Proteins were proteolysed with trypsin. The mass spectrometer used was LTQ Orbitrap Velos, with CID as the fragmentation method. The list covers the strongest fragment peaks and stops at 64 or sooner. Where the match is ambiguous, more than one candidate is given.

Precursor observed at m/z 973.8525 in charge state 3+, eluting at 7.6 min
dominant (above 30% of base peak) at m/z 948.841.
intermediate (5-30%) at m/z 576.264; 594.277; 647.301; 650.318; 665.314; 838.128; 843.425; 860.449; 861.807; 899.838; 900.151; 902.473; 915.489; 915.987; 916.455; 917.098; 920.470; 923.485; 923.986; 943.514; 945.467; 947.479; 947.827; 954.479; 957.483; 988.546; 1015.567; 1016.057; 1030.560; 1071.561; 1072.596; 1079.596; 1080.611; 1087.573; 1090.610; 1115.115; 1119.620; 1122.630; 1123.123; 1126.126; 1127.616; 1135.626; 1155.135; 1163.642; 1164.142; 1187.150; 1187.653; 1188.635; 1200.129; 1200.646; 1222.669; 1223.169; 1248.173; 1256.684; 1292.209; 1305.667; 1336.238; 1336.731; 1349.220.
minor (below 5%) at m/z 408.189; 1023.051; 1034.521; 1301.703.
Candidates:
* SYETIAGQIASAISILNAGAKPIQ[+0.9840]IANFG, 85%
Modified residues: deamidation on Q24
Chemical formula: C131H211N33O42
Calculated mass: 2918.5389 Da
Error: -1.1 ppm
Cleavages seen: 13 of 28
Observed mass: 2918.536 Da
Order taken from the database: S1-I5, G7-A10, S11-I13, S14-L16, A18-A20, P22-I23, F28-G29
Ions assigned: 1256.68 b25(2+) | 860.45 y8 | 1090.61 y22-H2O(2+) | 1164.14 y24(2+) iso1 | 1292.21 b26(2+) | 1187.65 y12 | 1349.22 b27(2+) | 594.28 b5 | 665.31 b6 | 943.51 y19(2+) | 1163.64 y24(2+) | 576.26 b5-H2O | 1200.13 b24(2+) | 1030.56 b21(2+) | 1135.63 b23(2+) | 988.55 y9 | 1305.67 b13 | 650.32 y6 | 1155.14 y24-NH3(2+) | 1248.17 b25-NH3(2+) | 647.30 b6-H2O | 945.47 b9-H2O | 843.43 y8-NH3 | 1119.62 y23-NH3(2+) | 1301.70 y13 | 408.19 y4 | 1034.52 b10